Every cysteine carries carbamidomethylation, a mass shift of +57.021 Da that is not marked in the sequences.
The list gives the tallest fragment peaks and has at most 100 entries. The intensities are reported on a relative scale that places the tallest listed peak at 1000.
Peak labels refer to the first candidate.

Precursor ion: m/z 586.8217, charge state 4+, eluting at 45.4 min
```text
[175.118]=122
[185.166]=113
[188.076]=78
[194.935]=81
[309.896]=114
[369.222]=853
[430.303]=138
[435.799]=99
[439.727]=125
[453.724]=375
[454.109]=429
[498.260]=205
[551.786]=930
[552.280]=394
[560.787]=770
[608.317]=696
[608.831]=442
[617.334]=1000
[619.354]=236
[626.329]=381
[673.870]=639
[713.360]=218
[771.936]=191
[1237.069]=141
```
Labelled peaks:
y1: 175.12
y3: 369.22
y4: 498.26
y5: 626.33
y6: 713.36
b8^2: 453.72
b10^2: 560.79
b11^2: 617.33
b12^2: 673.87
y5-H2O: 608.32
b10-H2O^2: 551.79
b10-NH3^2: 552.28
b14-H2O^2: 771.94
Candidate: IDRPEASHITLLLTASQEPPR, probable
Modified residues: none
Elemental formula: C102H170N30O33
Mass error: +1.3 ppm
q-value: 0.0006
Neutral mass: 2343.258 Da

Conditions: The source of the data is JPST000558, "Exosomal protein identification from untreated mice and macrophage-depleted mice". Biological source: Mus musculus. Sample details: material: plasma-derived exosomes; treatment: macrophage depletion. The peptides result from digestion with trypsin. MS/MS acquired on Q Exactive.